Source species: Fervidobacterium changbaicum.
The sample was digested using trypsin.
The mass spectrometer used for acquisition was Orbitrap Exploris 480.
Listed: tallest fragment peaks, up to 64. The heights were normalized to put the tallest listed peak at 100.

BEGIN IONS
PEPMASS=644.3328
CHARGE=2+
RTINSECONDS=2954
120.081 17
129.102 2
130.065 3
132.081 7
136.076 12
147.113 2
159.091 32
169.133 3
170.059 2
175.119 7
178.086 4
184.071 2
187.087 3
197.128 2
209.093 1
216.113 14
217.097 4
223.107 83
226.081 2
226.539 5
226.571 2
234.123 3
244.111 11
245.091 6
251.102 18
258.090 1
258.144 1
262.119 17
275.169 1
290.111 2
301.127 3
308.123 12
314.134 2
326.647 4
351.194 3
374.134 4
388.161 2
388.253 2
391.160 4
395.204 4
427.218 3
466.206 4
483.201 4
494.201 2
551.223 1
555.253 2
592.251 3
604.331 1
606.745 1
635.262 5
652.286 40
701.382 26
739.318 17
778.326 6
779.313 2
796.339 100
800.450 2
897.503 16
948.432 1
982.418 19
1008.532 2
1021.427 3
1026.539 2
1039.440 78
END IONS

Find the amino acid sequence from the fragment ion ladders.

Charge 2+ and m/z 644.3328 put the neutral mass of the precursor at 1286.651 Da.

From the C-terminus, the y series, with water plus one proton (19.018) as its origin:
y1 147.113: +128.095 = K
y2 275.169: +128.056 = Q
y3 388.253: +113.084 = L/I
y5 604.331: +216.078 = possibly D + T, or E + S
y6 701.382: +97.051 = P
y7 800.450: +99.068 = V
y8 897.503: +97.053 = P
y9 1026.539: +129.036 = E
From the last y ion to the intact peptide (MH+): 261.12 = possibly F + N

b ions: N-terminus first, starting mass one proton (1.007):
b2 262.119: +261.112 = possibly F + N
b3 391.160: +129.041 = E

These steps get as far as {261.112}EPVP{216.078}LQK, leaving the gaps open. Leu and Ile weigh the same, so both are written L.

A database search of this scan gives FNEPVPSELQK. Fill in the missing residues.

FN accounts for the 261.112 gap (calc. 261.111).
SE accounts for the 216.078 gap (calc. 216.075).
The peptide's calculated mass is 1286.651 Da.

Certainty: almost certain, 99%
Explained peaks:
  120.081 imm(F)
  129.102 y1-H2O
  147.113 y1
  234.123 a2
  244.111 b2-H2O
  245.091 b2-NH3
  258.144 y2-NH3
  262.119 b2
  275.169 y2
  351.194 y6 2+
  374.134 b3-NH3
  388.253 y3
  391.160 b3
  604.331 y5
  701.382 y6
  800.450 y7
  897.503 y8
  1008.532 y9-H2O
  1026.539 y9